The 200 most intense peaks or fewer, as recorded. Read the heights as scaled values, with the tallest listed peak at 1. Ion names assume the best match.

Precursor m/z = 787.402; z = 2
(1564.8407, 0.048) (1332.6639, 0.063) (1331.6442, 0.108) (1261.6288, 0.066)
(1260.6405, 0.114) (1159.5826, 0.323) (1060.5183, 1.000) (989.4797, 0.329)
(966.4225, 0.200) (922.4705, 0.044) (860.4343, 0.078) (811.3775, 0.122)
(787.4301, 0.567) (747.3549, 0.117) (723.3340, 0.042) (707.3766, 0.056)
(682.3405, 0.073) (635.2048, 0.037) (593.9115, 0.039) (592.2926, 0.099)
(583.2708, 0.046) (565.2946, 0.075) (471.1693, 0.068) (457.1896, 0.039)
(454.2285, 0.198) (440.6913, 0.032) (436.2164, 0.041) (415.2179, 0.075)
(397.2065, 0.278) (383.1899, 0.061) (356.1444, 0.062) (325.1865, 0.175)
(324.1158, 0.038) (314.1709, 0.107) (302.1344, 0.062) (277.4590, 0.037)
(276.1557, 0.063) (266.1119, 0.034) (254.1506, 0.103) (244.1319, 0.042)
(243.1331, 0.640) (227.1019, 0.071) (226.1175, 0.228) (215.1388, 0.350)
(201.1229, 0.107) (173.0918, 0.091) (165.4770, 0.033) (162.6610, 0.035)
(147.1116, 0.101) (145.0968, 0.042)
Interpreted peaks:
- 147.1116: y1 +K
- 276.1557: y2 +E
- 747.3549: y6
- 860.4343: y7 +I
- 989.4797: y8 +E
- 1060.5183: y9 +A
- 1159.5826: y10 +V
- 1260.6405: y11 +T
- 243.1331: b2 +LE
- 314.1709: b3 +A
- 415.2179: b4 +T
- 397.2065: b4-18
- 215.1388: a2
- 145.0968: internal AT-28
- 173.0918: internal AT
- 201.1229: internal TV
- 302.1344: internal EAT
Likeliest peptide: LEATVAEINDELEK 99%
Modifications: none
Bond coverage: 9 of 13
Neutral mass: 1572.789 Da
Order not fixed by the main ion series: L1-E2, N9-L12

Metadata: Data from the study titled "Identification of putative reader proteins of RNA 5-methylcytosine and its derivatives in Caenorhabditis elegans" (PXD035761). Source species: Caenorhabditis elegans. Protein digestion was performed with trypsin. Run on Q Exactive. Charge deconvolution was applied to those fragments whose charge was readable.